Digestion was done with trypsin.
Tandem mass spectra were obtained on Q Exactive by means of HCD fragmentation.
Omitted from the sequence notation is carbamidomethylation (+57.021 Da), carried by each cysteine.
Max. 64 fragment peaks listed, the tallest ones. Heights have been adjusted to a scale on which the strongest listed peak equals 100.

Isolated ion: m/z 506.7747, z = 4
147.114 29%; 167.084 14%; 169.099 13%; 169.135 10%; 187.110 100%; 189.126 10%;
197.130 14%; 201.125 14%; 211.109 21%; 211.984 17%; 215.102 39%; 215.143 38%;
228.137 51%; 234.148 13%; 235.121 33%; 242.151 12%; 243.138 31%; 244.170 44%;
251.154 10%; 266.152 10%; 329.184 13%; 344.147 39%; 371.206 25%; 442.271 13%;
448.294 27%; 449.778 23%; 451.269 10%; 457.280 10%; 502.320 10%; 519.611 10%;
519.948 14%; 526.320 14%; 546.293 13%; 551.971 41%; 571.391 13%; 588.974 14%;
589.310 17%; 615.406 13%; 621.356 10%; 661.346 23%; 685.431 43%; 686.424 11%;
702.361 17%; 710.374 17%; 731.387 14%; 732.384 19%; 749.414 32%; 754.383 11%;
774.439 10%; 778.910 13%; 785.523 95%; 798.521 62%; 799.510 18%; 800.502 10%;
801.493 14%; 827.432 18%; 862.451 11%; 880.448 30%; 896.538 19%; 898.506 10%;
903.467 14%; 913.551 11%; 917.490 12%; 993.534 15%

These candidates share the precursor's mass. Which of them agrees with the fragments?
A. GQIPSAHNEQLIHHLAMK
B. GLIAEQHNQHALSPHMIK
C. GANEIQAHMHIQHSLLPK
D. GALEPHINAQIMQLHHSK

The answer is D.

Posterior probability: 99%
Annotated peaks: 749.414 -> y6 | 880.448 -> y7 | 147.114 -> y1 | 371.206 -> y3 | 661.346 -> PHINAQ internal | 732.384 -> y6-NH3 | 827.432 -> b15 2+ | 702.361 -> b13 2+ | 710.374 -> y12 2+ | 993.534 -> y8 | 903.467 -> b9 | 731.387 -> y6-H2O | 519.948 -> y13 3+ isotope | 234.148 -> y2 | 778.910 -> y13 2+ | 242.151 -> b3 | 862.451 -> y7-H2O | 621.356 -> y5 | 519.611 -> y13 3+